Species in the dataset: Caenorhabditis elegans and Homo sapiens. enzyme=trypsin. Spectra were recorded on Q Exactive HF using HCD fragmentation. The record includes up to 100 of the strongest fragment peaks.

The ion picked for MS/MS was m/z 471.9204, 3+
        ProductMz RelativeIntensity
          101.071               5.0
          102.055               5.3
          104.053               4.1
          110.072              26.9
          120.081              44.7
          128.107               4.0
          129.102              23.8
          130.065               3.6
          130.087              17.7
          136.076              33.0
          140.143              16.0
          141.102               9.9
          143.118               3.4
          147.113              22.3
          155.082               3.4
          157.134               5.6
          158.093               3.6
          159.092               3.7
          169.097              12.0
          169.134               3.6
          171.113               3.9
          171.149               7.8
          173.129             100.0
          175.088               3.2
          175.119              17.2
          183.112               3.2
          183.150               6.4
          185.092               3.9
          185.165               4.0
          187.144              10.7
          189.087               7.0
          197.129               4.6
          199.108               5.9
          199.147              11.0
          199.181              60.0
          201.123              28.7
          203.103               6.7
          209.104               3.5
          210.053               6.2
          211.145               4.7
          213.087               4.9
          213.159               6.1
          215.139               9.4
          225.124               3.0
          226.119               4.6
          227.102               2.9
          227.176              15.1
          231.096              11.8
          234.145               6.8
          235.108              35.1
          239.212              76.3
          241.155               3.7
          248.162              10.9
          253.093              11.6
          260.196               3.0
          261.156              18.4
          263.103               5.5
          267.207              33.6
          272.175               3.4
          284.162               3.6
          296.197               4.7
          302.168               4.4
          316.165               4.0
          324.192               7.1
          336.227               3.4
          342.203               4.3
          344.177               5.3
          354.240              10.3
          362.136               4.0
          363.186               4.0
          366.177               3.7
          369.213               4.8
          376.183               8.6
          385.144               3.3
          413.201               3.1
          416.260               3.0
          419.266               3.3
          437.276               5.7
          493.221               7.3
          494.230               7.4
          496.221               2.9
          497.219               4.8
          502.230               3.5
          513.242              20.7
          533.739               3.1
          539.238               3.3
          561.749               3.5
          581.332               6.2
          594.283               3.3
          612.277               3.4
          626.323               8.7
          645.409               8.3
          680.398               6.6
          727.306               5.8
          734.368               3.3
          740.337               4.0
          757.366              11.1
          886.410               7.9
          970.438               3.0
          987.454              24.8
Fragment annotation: 147.113 [y1], 261.156 [y2], 376.183 [y3], 513.242 [y4], 626.323 [y5], 757.366 [y6], 886.410 [y7], 987.454 [y8], 494.230 [y8++], 594.283 [y10++], 227.176 [b2], 129.102 [y1-H2O], 130.087 [y1-NH3], 496.221 [y4-NH3], 740.337 [y6-NH3], 970.438 [y8-NH3], 296.197 [b3-H2O], 199.181 [a2], 284.162 [internal SIT-H2O], 302.168 [internal SIT], 362.136 [internal TEM], 366.177 [internal LHD], 497.219 [internal MLHD], 102.055 [immonium E], 104.053 [immonium M], 110.072 [immonium H]
Peptide call: LLSITEMLHDNK, probability 99%
PTMs: none
Formula: C61H104N16O20S
Monoisotopic mass: 1412.7334 Da
Mass error: +4.3 ppm
Intensity explained: 30%
Bonds covered: 9 of 11
Protein's organism: Caenorhabditis elegans
Order not fixed by the main ion series: S3-I4